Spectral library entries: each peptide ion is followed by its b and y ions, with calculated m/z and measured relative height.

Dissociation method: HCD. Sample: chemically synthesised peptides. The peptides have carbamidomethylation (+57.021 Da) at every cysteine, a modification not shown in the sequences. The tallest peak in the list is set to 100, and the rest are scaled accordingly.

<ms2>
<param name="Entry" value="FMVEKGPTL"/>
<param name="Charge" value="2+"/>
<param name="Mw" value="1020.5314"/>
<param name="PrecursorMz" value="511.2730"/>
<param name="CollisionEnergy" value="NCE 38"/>
<peak_mz>132.102 233.150 279.116 330.202 378.185 387.224 395.202 507.227 515.319 644.361 692.344 743.430 874.470</peak_mz>
<rel_int>13 17 42 49 3 38 1 1 100 42 3 54 10</rel_int>
<ann>"y1" "y2" "b2" "y3" "b3" "y4" "b7 2+" "b4" "y5" "y6" "b6" "y7" "y8"</ann>
</ms2>

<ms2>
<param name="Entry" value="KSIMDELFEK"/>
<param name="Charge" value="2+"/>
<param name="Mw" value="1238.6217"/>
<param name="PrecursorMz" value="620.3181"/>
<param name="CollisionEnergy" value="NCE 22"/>
<peak_mz>147.113 216.134 276.155 329.218 423.224 460.259 512.755 536.308 547.265 575.286 665.350 704.328 780.377 817.412 911.418 964.481 1024.502 1093.523 1111.534</peak_mz>
<rel_int>22 11 14 7 8 6 3 7 3 18 21 7 13 6 22 14 26 28 100</rel_int>
<ann>"y1" "b2" "y2" "b3" "y3" "b4" "y8 2+" "y4" "b9 2+" "b5" "y5" "b6" "y6" "b7" "y7" "b8" "y8" "b9" "y9"</ann>
</ms2>

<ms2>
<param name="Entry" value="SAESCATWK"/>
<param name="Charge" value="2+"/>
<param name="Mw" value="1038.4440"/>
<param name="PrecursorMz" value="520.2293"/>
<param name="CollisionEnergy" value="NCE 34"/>
<peak_mz>147.113 159.076 288.119 333.157 333.192 376.673 434.240 505.277 665.308 752.340 881.382 952.419</peak_mz>
<rel_int>23 100 7 2 41 2 30 26 23 76 70 6</rel_int>
<ann>"y1" "b2" "b3" "y5 2+" "y2" "y6 2+" "y3" "y4" "y5" "y6" "y7" "y8"</ann>
</ms2>